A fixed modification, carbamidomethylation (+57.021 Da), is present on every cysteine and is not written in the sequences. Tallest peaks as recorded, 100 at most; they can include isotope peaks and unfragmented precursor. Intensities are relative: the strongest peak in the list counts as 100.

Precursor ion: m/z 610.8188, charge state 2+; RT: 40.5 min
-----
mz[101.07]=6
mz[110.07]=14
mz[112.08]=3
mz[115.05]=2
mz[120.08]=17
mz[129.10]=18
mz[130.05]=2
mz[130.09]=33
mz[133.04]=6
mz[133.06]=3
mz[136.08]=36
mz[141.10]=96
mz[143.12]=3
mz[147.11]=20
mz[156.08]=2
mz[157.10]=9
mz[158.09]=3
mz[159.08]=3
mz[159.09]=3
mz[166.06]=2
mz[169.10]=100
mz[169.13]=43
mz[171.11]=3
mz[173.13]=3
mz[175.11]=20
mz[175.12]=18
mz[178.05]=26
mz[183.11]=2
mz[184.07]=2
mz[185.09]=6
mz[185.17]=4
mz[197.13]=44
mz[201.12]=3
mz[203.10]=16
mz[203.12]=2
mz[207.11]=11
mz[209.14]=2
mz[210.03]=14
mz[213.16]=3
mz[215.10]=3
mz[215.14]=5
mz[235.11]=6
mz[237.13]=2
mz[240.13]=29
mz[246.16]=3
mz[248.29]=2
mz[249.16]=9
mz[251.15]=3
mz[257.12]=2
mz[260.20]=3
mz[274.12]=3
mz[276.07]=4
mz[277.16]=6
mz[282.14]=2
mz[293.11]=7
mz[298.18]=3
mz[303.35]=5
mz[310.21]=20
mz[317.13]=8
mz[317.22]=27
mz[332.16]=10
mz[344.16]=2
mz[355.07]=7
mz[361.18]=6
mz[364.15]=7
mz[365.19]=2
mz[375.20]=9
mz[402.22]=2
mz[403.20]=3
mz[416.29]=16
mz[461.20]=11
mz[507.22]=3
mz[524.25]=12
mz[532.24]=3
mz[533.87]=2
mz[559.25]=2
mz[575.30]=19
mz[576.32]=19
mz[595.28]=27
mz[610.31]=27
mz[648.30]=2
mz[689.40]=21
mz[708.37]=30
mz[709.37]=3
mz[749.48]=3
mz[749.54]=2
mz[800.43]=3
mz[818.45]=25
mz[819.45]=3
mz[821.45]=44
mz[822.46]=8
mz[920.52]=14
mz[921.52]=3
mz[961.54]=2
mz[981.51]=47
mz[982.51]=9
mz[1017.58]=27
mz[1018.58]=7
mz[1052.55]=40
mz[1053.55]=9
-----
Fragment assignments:
129.10,y1-H2O+
130.09,y1-NH3+
133.04,immonium C(cam)
136.08,immonium Y
141.10,a2+
143.12,int(GL-CO)
147.11,y1+
157.10,int(VG)
169.10,b2+
171.11,int(GL)
207.11,int(AY-CO)
235.11,int(AY)
240.13,b3+
260.20,y2+
274.12,int(IC)
293.11,int(YE)
317.13,int(CVG)
317.22,y3+
332.16,int(PAY)
364.15,int(AYE)
375.20,a4+
403.20,b4+
416.29,y4+
461.20,int(PAYE)
532.24,b5+
575.30,y10++
576.32,y5+
689.40,y6+
800.43,y7-H2O+
818.45,y7+
819.45,y7+ isotope
981.51,y8+
982.51,y8+ isotope
1052.55,y9+
1053.55,y9+ isotope
Peptide candidates: {"APAYEICVGLK": 0.90}
Intensity explained: 54%
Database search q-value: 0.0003
Order taken from the database: none

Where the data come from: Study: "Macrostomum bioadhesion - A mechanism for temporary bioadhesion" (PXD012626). The sample derives from Macrostomum lignano. Conditions of this sample: strain: DV1; material: tail tissue; extract: deglycosylated. Proteolysis was carried out with trypsin. Instrument: Q Exactive, HCD.